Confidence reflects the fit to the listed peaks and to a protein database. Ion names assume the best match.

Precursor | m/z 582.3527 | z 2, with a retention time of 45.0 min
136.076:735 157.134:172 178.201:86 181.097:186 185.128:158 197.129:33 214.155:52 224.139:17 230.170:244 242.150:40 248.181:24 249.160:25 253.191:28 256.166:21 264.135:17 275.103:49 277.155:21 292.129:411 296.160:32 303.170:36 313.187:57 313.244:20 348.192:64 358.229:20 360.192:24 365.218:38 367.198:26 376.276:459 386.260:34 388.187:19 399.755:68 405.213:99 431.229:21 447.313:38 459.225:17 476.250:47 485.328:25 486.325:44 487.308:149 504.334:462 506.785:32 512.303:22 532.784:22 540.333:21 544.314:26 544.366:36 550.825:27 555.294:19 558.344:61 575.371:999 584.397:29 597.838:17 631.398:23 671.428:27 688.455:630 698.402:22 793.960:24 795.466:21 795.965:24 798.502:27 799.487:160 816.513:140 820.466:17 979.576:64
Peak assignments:
* 136.076 = immonium Y
* 157.134 = a2
* 185.128 = b2
* 214.155 = int. QL-28
* 230.170 = intact tag
* 242.150 = int. QL
* 249.160 = int. LY-28
* 264.135 = int. YQ-28
* 277.155 = int. LY
* 292.129 = int. YQ
* 313.187 = int. QLA
* 348.192 = b3
* 376.276 = y1
* 405.213 = int. LYQ
* 459.225 = b4-17
* 476.250 = b4
* 486.325 = y2-18
* 487.308 = y2-17
* 504.334 = y2
* 558.344 = y3-17
* 575.371 = y3
* 671.428 = y4-17
* 688.455 = y4
* 799.487 = y5-17
* 816.513 = y5
* 979.576 = y6
Possible peptides:
* ALYQLAQK(tmt) (0.99)
Mods: a TMT 6/10/11-plex tag on K8 | Elemental formula: C51[13C]4H91N12[15N]O14 | Monoisotopic mass: 1162.6913 Da | Error: -0.4 ppm | Source protein: Phenylalanine--tRNA ligase alpha subunit (Farsa, Q8C0C7) | Location: 335-342 | Order taken from the database: A1-L2

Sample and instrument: Taxonomy: Mus musculus. Recorded for this sample: run type: fraction series; material: liver; genotype: Hlcs floxed; time: 24 h fasted; tmt mix: eGFP-injected control and iCre-injected Hlcs liver knockout; fraction: 3. The sample was digested using trypsin. The instrument was Orbitrap Fusion Lumos, and the fragmentation method was HCD.